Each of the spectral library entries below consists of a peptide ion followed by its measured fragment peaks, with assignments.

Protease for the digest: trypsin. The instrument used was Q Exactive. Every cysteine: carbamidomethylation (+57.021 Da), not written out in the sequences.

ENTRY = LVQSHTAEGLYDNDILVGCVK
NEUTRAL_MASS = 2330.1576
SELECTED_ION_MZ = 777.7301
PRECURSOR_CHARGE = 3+
m/z	Abund	Annotation
101.071	8	imm(Q)
110.072	12	imm(H)
119.049	5
120.081	12
129.103	16	y1-H2O
130.087	9	y1-NH3
133.044	8	imm(C(cam))
136.076	100	imm(Y)
143.118	4
147.113	16	y1
175.120	3
185.165	29	a2
187.144	5
201.124	4
213.160	14	b2
218.061	16	internal GC
225.099	4	internal SH
226.119	13
230.078	10	internal DN
232.112	6
246.125	11
246.182	15	y2
249.161	6
251.103	3	internal YD-CO
274.119	14
279.099	10	internal YD
317.129	16	internal VGC
325.189	5
328.078	3
343.161	7	internal NDI
345.105	14	internal DND
406.213	11	y3
413.169	4
430.210	6	internal LVGC
438.271	3
463.235	60	y4
504.781	4
508.169	8	internal YDND
537.317	5	a5
562.304	48	y5
565.310	5	b5
571.274	3
648.346	6	b6-H2O
666.357	9	b6
675.388	54	y6
694.278	5
711.308	3
719.384	6	b7-H2O
737.394	6	b7
788.473	24	y7
824.391	4
866.446	10	b8
867.432	3
903.490	8
905.449	5	b9-H2O
923.461	51	b9
925.448	3
940.482	6
1008.543	10	a10
1017.532	8
1036.549	24	b10
1132.570	4	y10
1133.562	5
1200.610	3
//
Reliability: 0.99

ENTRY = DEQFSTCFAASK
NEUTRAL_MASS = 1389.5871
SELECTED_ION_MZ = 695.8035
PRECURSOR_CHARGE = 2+
m/z	Abund	Annotation
101.070	79	imm(Q)
102.055	15	imm(E)
110.072	65
112.076	9
115.087	17
120.081	60	imm(F)
122.072	17
129.102	47	y1-H2O
130.087	41	y1-NH3
133.043	18	imm(C(cam))
136.076	32
141.103	15
147.113	40	y1
157.097	9
159.077	8
159.092	11
159.113	19
166.061	10
169.098	48
175.120	67
181.061	24
185.092	29
187.108	32
195.089	30
198.125	18
199.072	17
199.109	8
201.123	11
203.103	13
204.135	35
212.103	23
217.082	72	a2
222.088	9
226.120	31
227.103	7
231.114	16
234.146	44	y2
239.115	41
244.166	37
245.078	58	b2
246.157	49
262.106	9
300.119	24
305.182	21	y3
308.107	13
315.177	17
318.131	12
331.199	55
333.179	38
371.240	11
373.135	19	b3
376.222	10	y4
379.145	12	internal CFA
430.230	100
443.907	13
523.291	14	y5
543.314	8
683.313	13	y6
871.395	30	y8
902.400	8
908.499	10
969.453	9
1018.448	10	y9
1038.474	30
//
Reliability: 0.99

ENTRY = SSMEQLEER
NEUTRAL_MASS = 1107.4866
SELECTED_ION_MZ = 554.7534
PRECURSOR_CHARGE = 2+
m/z	Abund	Annotation
101.071	17	imm(Q)
102.056	33	imm(E)
104.054	100	imm(M)
110.072	14
112.087	6	imm(R-NH3)
116.071	6
120.081	6
129.066	23
129.103	60
130.086	13
136.076	42
143.082	17
147.077	29	a2
147.113	16
153.067	4
157.061	6	b2-H2O
157.109	4	y1-H2O
158.093	11	y1-NH3
171.150	45
175.071	21	b2
175.120	56	y1
183.113	5
187.144	5
188.075	5
191.085	16	internal SM-CO
193.098	4
195.076	4
197.129	4
199.145	15
201.124	13
219.080	6	internal SM
229.118	9
233.096	15	internal ME-CO
234.146	16
240.099	11	internal EQ-H2O
258.108	11	internal EQ
261.091	16	internal ME
269.124	8
286.150	5	y2-H2O
287.136	5	y2-NH3
288.103	10	b3-H2O
301.187	6
304.162	58	y2
349.174	5
353.181	4
389.151	6	internal MEQ
398.167	6
433.207	30	y3
506.767	4
546.289	48	y4
634.310	4
656.332	14	y5-H2O
657.325	23	y5-NH3
674.346	65	y5
684.281	15
768.357	4
783.347	12
785.379	21	y6-H2O
786.371	7	y6-NH3
803.392	92	y6
867.494	8
912.402	7
934.423	37	y7
1198.584	11
//
Reliability: 0.99

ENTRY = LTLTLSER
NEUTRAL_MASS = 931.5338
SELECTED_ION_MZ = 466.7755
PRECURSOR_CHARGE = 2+
m/z	Abund	Annotation
101.070	14
102.056	5	imm(E)
104.054	4
110.072	9
112.088	8	imm(R-NH3)
115.087	4
116.071	5
119.050	9
120.081	74
125.108	10
129.103	19
130.086	8
136.076	94
141.103	3
142.123	34
147.113	9
152.107	19
157.134	13
158.093	14	y1-NH3
169.134	12
173.129	4	internal LS-CO
175.120	55	y1
181.097	4
185.129	3
187.145	80	a2
189.088	4	internal SE-CO
197.129	40	b2-H2O
200.140	6
201.124	7	internal LS
207.113	7
215.140	41	b2
217.083	8	internal SE
235.108	5
242.150	5
260.198	6
279.207	8
283.145	17
287.136	5	y2-NH3
292.129	8
298.177	5
304.162	7	y2
310.213	9	b3-H2O
356.157	4
363.166	8
371.231	6
374.168	18	y3-NH3
391.196	23	y3
391.667	6
448.188	4
487.253	4	y4-NH3
504.280	43	y4
561.300	9
605.327	93	y5
615.307	3
622.358	4
700.398	11	y6-H2O
718.411	92	y6
726.313	33
775.429	4
801.441	8	y7-H2O
819.459	41	y7
829.441	8
873.383	100
915.406	10
//
Reliability: 0.99

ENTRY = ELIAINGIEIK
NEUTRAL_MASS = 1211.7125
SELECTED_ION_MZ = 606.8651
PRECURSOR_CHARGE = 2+
m/z	Abund	Annotation
102.055	13	a1
110.072	28
112.036	8
115.050	4
120.081	44
129.066	4
129.103	28	y1-H2O
130.086	17	y1-NH3
136.076	55
143.118	21
147.101	5
147.112	37	y1
157.133	17	internal IA-CO
159.092	5
172.074	6
175.119	6
185.129	11	internal IA
197.128	21
205.412	4
213.190	4
215.139	100	a2
225.122	7	b2-H2O
233.128	11
235.119	9
243.134	49	b2
247.415	5
260.198	13	y2
261.125	4
285.156	20	internal ING
300.157	6	internal GIE
301.151	5
310.214	7
338.207	22	b3-H2O
353.217	5
356.193	6	internal AING
371.229	11	y3-H2O
389.242	11	y3
409.244	6	b4-H2O
414.196	9	internal NGIE
427.253	5	b4
469.277	5
488.299	5
559.348	8	y5
673.384	30	y6
786.469	13	y7
857.507	41	y8
//
Reliability: 0.99